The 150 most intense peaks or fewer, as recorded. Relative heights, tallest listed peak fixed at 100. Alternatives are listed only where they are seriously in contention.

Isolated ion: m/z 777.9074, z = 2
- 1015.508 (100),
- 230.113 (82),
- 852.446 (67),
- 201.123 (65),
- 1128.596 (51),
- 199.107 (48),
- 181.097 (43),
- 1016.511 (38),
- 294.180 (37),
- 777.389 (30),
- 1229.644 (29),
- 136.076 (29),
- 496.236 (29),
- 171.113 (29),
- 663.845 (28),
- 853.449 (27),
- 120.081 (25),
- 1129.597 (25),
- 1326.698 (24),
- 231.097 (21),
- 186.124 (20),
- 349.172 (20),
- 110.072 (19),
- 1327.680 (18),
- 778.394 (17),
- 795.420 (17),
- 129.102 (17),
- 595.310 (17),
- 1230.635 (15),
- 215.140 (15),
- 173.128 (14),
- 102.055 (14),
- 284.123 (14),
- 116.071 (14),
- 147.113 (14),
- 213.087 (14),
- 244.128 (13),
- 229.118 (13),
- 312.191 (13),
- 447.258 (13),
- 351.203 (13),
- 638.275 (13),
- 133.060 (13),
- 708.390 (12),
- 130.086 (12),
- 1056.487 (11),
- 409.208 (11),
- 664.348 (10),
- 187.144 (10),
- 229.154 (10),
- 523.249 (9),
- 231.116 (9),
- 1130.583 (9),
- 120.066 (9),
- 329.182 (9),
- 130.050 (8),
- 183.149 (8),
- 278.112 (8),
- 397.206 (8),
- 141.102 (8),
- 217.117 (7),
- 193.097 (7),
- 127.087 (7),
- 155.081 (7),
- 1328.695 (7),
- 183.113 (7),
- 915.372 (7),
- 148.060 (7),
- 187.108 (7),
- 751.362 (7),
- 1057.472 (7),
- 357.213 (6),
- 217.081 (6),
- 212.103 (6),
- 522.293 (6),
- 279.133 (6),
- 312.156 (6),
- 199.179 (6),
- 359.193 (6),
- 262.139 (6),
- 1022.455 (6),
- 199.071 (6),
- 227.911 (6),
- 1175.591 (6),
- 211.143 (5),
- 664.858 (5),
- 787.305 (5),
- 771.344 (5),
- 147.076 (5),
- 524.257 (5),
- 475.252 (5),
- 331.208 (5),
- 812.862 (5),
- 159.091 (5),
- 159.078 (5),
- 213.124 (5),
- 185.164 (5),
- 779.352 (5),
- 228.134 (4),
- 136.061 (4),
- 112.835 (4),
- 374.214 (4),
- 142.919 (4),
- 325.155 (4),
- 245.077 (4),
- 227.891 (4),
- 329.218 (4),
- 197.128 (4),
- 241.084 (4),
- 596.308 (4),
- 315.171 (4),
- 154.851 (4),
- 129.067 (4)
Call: DIPTLYGSLVFSDK
Conf.: 99%
Lower-ranked matches: none close
Modified residues: none
Calculated monoisotopic mass: 1553.7977 Da
Backbone bonds with an ion: 12 of 13
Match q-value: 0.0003
Neutral mass: 1553.800 Da
Peak labels: 147.113 -> y(1) | 262.139 -> y(2) | 349.172 -> y(3) | 496.236 -> y(4) | 595.310 -> y(5) | 708.390 -> y(6) | 795.420 -> y(7) | 852.446 -> y(8) | 1015.508 -> y(9) | 1128.596 -> y(10) | 1229.644 -> y(11) | 1326.698 -> y(12) | 663.845 -> y(12)²⁺ | 229.118 -> b(2) | 129.102 -> y(1)-H2O | 130.086 -> y(1)-NH3 | 244.128 -> y(2)-H2O | 409.208 -> b(4)-H2O | 522.293 -> b(5)-H2O | 201.123 -> a(2) | 171.113 -> int. PT-CO | 181.097 -> int. PT-H2O | 183.149 -> int. IP-CO | 187.144 -> int. TL-CO | 197.128 -> int. TL-H2O | 199.107 -> int. PT | 211.143 -> int. IP | 215.140 -> int. TL | 294.180 -> int. IPT-H2O | 312.191 -> int. IPT | 357.213 -> int. GSLV | 447.258 -> int. SLVF | 475.252 -> int. PTLY | 120.081 -> immonium F | 136.076 -> immonium Y | 596.308 -> y(5) M+1 | 664.348 -> y(12)²⁺ M+1 | 853.449 -> y(8) M+1 | 1016.511 -> y(9) M+1 | 1129.597 -> y(10) M+1

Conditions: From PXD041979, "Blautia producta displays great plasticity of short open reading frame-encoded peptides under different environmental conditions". Species of origin: Blautia producta ATCC 27340 = DSM 2950. These conditions combined YCFA or BHI medium, different pH values and supplements (yeast extract, short-chain fatty acids or LPS). Full proteomes and low-molecular-weight fractions (after acidic or basic depletion of large proteins) were analysed by bottom-up proteomics, and two conditions were also analysed by top-down proteomics. Experimental condition: strain: DSM 2950; genome: CP039126; material: cells; time: exponential phase; medium: YCFA; extract: low-molecular-weight fraction, basic depletion (ACN/TEAB). Peptides were produced with trypsin as the protease. Fragmentation | HCD.